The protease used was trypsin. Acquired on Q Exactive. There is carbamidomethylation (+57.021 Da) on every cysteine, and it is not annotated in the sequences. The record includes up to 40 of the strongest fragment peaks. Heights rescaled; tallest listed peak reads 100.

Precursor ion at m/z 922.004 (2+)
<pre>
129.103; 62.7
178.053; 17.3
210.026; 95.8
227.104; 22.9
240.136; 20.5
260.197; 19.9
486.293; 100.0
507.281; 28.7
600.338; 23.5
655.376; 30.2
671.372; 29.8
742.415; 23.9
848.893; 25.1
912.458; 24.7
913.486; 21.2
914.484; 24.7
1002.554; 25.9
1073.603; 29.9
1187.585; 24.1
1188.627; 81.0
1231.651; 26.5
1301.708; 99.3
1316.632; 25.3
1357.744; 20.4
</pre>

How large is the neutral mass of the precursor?
1841.993 Da. Working: subtract the proton mass 1.00728 from the m/z, then multiply by 2.

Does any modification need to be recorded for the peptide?
No, there is none to report.

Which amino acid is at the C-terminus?
K = lysine.

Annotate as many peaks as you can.
260.197 (y2 +LK) | 486.293 (y4 +PE) | 600.338 (y5 +N) | 671.372 (y6 +A) | 742.415 (y7 +A) | 1002.554 (y9 +FI) | 1073.603 (y10 +A) | 1188.627 (y11 +D) | 1301.708 (y12 +L) | 655.376 (b6) | 129.103 (y1-H2O) | 913.486 (prec-NH3²⁺) | 227.104 (internal-PE)

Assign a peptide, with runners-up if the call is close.
VADQKLDAFIAANPELK
Estimated probability: 0.99

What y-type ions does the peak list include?
y2, y4, y5, y6, y7, y9, y10, y11 and y12.